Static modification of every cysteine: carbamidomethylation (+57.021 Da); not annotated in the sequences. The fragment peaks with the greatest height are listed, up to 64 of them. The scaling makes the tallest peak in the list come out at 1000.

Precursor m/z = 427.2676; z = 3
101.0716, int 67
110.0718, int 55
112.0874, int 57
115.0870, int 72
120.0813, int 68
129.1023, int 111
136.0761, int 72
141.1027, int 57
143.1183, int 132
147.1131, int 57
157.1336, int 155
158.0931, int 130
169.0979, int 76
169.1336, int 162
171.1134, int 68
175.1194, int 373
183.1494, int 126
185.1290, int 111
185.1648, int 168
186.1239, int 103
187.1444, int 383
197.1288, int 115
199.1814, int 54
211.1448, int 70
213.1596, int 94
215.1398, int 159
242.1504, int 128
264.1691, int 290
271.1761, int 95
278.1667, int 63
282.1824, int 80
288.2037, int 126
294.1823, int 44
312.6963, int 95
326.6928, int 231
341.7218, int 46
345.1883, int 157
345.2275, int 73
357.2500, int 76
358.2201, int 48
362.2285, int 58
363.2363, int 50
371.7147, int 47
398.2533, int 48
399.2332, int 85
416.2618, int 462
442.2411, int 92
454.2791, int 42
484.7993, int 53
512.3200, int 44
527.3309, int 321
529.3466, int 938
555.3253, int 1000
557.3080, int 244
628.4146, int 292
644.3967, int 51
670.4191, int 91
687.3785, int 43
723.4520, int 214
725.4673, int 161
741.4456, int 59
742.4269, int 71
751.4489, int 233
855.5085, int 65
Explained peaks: 175.1194 -> y1+ +R, 288.2037 -> y2+ +L, 416.2618 -> y3+ +Q, 529.3466 -> y4+ +I, 628.4146 -> y5+ +V, 725.4673 -> y6+ +P, 363.2363 -> y6++, 345.1883 -> b3+ +TSR, 442.2411 -> b4+ +P, 555.3253 -> b5+ +L, 278.1667 -> b5++, 326.6928 -> b6++ +P, 751.4489 -> b7+ +V, 158.0931 -> y1-NH3+, 271.1761 -> y2-NH3+, 398.2533 -> y3-H2O+, 399.2332 -> y3-NH3+, 512.3200 -> y4-NH3+, 527.3309 -> a5+, 723.4520 -> a7+, 169.1336 -> internal-PV-CO, 183.1494 -> internal-PL-CO, 185.1648 -> internal-VI-CO, 197.1288 -> internal-PV, 211.1448 -> internal-PL, 213.1596 -> internal-VI, 242.1504 -> internal-IQ, 454.2791 -> internal-SRPL, 101.0716 -> immonium Q, 112.0874 -> immonium R-NH3
Call: TSRPLPVIQLR
Probability: 99%
Modifications: none
Elemental formula: C57H102N18O15
Precursor mass error: +2.9 ppm
Intensity explained: 65%
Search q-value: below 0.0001
Taxon: Streptomyces peucetius
Residues the ladder does not order: T1-R3

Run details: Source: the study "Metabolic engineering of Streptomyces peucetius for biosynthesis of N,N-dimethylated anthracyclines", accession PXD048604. The sample was taken from Streptomyces peucetius subsp. caesius. Protease: trypsin. Tandem mass spectra were obtained on Q Exactive HF by means of HCD fragmentation.